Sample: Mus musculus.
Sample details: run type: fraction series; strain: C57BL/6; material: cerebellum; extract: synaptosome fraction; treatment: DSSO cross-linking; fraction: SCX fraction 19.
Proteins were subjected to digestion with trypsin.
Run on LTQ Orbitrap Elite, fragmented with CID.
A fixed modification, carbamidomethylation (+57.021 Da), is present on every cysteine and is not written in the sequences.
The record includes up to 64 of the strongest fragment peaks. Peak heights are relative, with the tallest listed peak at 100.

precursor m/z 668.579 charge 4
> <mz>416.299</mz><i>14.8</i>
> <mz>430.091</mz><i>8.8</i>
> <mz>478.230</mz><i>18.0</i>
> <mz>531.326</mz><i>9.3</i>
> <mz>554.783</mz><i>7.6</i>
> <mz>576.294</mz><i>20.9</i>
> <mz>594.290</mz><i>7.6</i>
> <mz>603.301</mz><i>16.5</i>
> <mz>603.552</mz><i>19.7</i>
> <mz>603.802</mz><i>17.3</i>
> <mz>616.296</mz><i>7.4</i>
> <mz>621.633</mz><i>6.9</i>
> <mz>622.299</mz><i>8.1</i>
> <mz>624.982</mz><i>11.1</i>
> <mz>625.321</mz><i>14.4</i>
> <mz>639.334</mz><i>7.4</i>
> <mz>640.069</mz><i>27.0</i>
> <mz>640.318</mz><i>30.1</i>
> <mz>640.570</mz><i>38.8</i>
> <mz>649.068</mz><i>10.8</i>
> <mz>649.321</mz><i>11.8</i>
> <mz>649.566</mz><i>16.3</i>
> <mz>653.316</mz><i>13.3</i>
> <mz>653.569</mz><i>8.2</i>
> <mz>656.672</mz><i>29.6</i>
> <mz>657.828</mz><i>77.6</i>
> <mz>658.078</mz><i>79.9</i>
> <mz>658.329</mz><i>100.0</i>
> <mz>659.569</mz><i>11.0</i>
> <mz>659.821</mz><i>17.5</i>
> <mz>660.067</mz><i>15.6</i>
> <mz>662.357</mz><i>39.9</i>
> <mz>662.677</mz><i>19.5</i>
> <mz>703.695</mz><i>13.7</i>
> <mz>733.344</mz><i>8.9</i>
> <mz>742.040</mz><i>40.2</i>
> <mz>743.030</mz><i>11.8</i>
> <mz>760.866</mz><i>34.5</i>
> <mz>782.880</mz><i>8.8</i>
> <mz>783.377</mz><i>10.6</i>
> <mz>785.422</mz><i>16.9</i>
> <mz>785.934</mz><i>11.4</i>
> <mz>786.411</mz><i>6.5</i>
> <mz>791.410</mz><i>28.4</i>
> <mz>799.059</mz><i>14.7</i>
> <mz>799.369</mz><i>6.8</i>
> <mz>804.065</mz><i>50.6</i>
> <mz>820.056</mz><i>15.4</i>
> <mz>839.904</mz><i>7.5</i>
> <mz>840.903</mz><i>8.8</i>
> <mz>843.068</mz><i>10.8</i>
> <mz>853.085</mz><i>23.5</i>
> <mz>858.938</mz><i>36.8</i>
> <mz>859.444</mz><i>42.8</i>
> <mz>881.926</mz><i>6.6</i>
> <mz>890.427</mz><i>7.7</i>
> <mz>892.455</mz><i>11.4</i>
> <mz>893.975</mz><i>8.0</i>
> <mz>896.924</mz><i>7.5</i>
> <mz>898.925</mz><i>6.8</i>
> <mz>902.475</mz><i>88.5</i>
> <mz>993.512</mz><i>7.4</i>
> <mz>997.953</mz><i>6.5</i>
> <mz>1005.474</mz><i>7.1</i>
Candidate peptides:
  [Carbamyl]-AFWDVHRPVPGCVNTTEMDIRK (55%)
Precursor neutral mass: 2670.287 Da
Ions assigned: 804.07 y20+++, 859.44 y15++ iso1, 742.04 y19+++, 662.36 y5, 640.57 y21++++ iso2, 858.94 y15++, 760.87 y13++, 640.32 y21++++ iso1, 791.41 y6, 640.07 y21++++, 853.09 y21+++, 576.29 b9++, 603.55 y20++++ iso1, 478.23 b7++, 603.80 y10++, 603.30 y20++++, 416.30 y3, 625.32 y16+++ iso1, 703.70 y18+++, 892.46 y7, 624.98 y16+++, 783.38 b13++ iso1, 531.33 y4, 733.34 b12++, 782.88 b13++, 890.43 b15++, 839.90 b14++, 993.51 y8, 616.30 b10-NH3++, 1005.47 b17++, 881.93 b15-NH3++